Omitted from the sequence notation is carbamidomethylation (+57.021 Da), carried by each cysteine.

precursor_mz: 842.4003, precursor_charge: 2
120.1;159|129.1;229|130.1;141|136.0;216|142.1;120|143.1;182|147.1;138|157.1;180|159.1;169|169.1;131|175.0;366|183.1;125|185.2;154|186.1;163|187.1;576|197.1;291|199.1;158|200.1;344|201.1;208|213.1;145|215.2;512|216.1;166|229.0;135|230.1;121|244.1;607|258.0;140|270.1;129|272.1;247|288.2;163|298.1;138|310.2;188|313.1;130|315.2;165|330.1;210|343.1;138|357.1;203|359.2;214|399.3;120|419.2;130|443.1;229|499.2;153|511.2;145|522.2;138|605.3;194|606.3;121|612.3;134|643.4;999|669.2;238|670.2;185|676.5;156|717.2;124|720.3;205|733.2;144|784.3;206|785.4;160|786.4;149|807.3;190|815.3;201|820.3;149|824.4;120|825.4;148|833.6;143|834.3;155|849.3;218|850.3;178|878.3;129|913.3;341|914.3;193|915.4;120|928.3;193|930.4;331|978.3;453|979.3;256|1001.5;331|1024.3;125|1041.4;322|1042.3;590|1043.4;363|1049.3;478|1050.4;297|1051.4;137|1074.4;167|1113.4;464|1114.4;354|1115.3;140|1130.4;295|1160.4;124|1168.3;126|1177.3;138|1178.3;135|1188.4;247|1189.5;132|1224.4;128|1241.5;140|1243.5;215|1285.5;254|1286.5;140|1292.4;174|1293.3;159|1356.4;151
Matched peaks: 136.0 = imm. Y | 175.0 = y1 | 187.1 = a2 | 197.1 = b2-H2O | 215.2 = b2 | 270.1 = y2-H2O | 288.2 = y2 | 310.2 = b3-H2O | 359.2 = y3 | 443.1 = b4 | 522.2 = y4 | 669.2 = y5 | 784.3 = y6 | 913.3 = y7 | 914.3 = y7 iso1 | 1042.3 = y8 | 1043.4 = y8 iso1 | 1113.4 = y9 | 1114.4 = y9 iso1 | 1241.5 = y10 | 1356.4 = y11
Best match: LTLDQAEEDM[+15.9949]YALR
Estimated confidence: 0.99
Modifications: oxidation on M10 | Theoretical neutral mass: 1682.7822 Da | Error: +2.3 ppm | Explained intensity: 28% | Taxon: Exaiptasia diaphana | Precursor neutral mass: 1682.786 Da

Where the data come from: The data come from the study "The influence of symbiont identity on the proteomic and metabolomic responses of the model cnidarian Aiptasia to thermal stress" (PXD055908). Species: Exaiptasia diaphana. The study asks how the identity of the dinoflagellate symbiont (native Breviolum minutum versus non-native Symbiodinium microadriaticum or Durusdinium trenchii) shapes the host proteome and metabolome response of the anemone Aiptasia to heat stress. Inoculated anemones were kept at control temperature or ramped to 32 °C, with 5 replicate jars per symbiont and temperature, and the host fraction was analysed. Proteolysis was carried out with trypsin. The mass spectrometer used was Orbitrap Fusion Lumos, with HCD as the fragmentation method. Expect fragment mass errors of up to 0.5 m/z.